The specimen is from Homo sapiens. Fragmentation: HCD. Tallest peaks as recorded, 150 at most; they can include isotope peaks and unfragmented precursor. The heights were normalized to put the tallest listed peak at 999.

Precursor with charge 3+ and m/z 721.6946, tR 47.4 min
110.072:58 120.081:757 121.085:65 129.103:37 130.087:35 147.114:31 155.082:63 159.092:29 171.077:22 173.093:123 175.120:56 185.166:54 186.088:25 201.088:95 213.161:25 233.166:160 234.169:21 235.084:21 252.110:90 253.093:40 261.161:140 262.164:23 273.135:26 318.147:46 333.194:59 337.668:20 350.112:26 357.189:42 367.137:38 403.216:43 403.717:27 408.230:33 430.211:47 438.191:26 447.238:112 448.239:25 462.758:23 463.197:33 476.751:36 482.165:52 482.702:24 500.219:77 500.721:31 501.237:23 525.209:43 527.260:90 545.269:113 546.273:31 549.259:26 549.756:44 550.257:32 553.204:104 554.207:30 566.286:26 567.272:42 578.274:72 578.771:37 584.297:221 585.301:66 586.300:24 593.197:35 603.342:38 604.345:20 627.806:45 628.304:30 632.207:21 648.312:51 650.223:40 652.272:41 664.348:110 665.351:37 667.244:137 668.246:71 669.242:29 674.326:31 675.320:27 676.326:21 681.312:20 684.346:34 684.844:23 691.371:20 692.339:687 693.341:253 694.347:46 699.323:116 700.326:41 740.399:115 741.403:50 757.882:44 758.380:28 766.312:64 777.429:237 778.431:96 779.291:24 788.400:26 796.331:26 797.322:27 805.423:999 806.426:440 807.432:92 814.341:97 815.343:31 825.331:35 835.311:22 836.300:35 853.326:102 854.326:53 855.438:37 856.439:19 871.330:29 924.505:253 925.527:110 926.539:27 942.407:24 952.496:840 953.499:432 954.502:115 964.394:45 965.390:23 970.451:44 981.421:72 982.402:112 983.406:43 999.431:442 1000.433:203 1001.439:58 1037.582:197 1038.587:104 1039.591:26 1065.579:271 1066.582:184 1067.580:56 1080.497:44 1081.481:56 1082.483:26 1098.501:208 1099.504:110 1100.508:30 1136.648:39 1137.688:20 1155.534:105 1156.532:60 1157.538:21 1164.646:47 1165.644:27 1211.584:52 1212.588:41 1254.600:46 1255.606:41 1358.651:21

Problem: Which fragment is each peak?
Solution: 147.114 is y1 +K; 333.194 is y2 +W; 447.238 is y3 +N; 584.297 is y4 +H; 699.323 is y5 +D; 814.341 is y6 +D; 942.407 is y7 +Q; 999.431 is y8 +G; 500.219 is y8++; 1098.501 is y9 +V; 549.756 is y9++; 1211.584 is y10 +L; 1358.651 is y11 +F; 357.189 is b3 +RAE; 545.269 is b5 +ST; 273.135 is b5++; 692.339 is b6 +F; 805.423 is b7 +L; 403.216 is b7++; 952.496 is b8 +F; 476.751 is b8++; 1065.579 is b9 +L; 1164.646 is b10 +V; 129.103 is y1-H2O; 130.087 is y1-NH3; 430.211 is y3-NH3; 566.286 is y4-H2O; 567.272 is y4-NH3; 681.312 is y5-H2O; 796.331 is y6-H2O; 797.322 is y6-NH3; 463.197 is y7-NH3++; 981.421 is y8-H2O; 982.402 is y8-NH3; 1080.497 is y9-H2O; 1081.481 is y9-NH3; 527.260 is b5-H2O; 674.326 is b6-H2O; 675.320 is b6-NH3; 337.668 is b6-H2O++; 788.400 is b7-NH3; 664.348 is a6; 777.429 is a7; 1037.582 is a9; 1136.648 is a10; 173.093 is int. AE-CO; 185.166 is int. LV-CO; 186.088 is int. GQ; 201.088 is int. AE; 213.161 is int. LV; 233.166 is int. FL-CO; 252.110 is int. HN; 253.093 is int. DH; 261.161 is int. FL; 367.137 is int. DHN; 408.230 is int. FLF; 438.191 is int. HNW; 482.165 is int. DDHN; 110.072 is imm H; 120.081 is imm F; 159.092 is imm W; 121.085 is imm F 13C; 234.169 is int. FL-CO 13C; 262.164 is int. FL 13C; 403.717 is b7++ 13C; 448.239 is y3 13C; 500.721 is y8++ 13C; 546.273 is b5 13C; 550.257 is y9++ 13C; 585.301 is y4 13C; 586.300 is y4 13C2; 665.351 is a6 13C; 676.326 is b6-NH3 13C; 693.341 is b6 13C; 694.347 is b6 13C2; 700.326 is y5 13C; 778.431 is a7 13C; 806.426 is b7 13C; 807.432 is b7 13C2; 815.343 is y6 13C; 953.499 is b8 13C; 954.502 is b8 13C2; 983.406 is y8-NH3 13C; 1000.433 is y8 13C; 1001.439 is y8 13C2; 1038.587 is a9 13C; 1039.591 is a9 13C2; 1066.582 is b9 13C; 1067.580 is b9 13C2; 1082.483 is y9-NH3 13C; 1099.504 is y9 13C; 1100.508 is y9 13C2; 1165.644 is b10 13C; 1212.588 is y10 13C

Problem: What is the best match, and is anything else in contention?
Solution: RAESTFLFLVGQDDHNWK
Match probability: 99%
Close rivals: none

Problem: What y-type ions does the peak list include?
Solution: y1, y2, y3, y4, y5, y6, y7, y8, y9, y10 and y11.